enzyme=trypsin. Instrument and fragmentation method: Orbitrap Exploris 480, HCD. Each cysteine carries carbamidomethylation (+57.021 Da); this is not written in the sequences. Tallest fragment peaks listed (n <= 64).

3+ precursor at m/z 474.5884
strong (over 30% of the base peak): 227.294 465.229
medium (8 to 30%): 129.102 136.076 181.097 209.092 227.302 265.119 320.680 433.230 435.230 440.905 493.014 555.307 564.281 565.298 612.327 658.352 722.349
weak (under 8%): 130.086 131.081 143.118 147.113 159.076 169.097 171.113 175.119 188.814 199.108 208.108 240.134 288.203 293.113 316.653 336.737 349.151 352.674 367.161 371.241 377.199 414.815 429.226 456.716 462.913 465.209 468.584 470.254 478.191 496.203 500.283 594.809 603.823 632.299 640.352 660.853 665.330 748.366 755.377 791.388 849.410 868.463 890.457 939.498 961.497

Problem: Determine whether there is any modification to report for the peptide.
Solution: No, nothing to report.

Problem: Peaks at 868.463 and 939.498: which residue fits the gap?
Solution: It works out to 71.035, which fits alanine (A) (residue mass 71.037).

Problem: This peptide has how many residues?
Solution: Residues: 13.

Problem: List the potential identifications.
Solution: TPNGLAIDHRAEK (high)

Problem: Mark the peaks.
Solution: y1-H2O (129.102), y1-NH3 (130.086), y1 (147.113), a2 (171.113), b2-H2O (181.097), b2 (199.108), y5^2+ (320.680), y12^3+ (440.905), precursor-H2O^3+ (468.584), y8^2+ (470.254), y10^2+ (555.307), y11^2+ (612.327), y5 (640.352), y12^2+ (660.853), y6 (755.377), y7 (868.463), y8 (939.498)